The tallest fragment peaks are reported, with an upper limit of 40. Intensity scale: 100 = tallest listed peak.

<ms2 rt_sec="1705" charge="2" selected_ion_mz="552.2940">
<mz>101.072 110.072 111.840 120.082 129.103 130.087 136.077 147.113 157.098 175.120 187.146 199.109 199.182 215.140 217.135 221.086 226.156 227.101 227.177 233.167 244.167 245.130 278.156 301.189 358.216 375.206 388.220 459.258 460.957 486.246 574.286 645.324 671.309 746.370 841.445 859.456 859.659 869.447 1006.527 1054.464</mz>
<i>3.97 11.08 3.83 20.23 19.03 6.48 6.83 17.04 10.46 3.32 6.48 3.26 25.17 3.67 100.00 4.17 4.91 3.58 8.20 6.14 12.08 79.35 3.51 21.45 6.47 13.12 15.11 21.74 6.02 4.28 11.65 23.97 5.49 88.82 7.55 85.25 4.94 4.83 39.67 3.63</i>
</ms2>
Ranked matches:
- PFITADASGPK | 99%
Mods: none
Molecular formula: C50H78N12O16
Error: +6.9 ppm
Intensity explained: 81%
Backbone bonds with an ion: 10 of 10
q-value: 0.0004
From protein: Import motor subunit, mitochondrial (SSC1, P0CS90)
Cleavage: one end was not made by the enzyme
Order not fixed by the main ion series: none
What each peak is: 120.082 -> F immonium; 129.103 -> y1-H2O; 130.087 -> y1-NH3; 147.113 -> y1; 187.146 -> IT-CO internal; 215.140 -> IT internal; 217.135 -> a2; 226.156 -> y2-H2O; 244.167 -> y2; 245.130 -> b2; 301.189 -> y3; 358.216 -> b3; 388.220 -> y4; 459.258 -> b4; 574.286 -> y6; 645.324 -> b6; 746.370 -> y8; 841.445 -> y9-H2O; 859.456 -> y9; 1006.527 -> y10

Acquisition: The sample is from Saccharomyces cerevisiae. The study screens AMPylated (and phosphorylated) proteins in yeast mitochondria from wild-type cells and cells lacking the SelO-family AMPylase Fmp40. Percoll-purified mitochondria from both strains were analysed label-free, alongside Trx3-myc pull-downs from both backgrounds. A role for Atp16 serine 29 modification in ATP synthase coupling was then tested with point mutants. Recorded for this sample: material: mitochondria; genotype: wild type; method: Orbitrap Exploris 480, DDA positive mode. Protease: trypsin. Fragmented by HCD.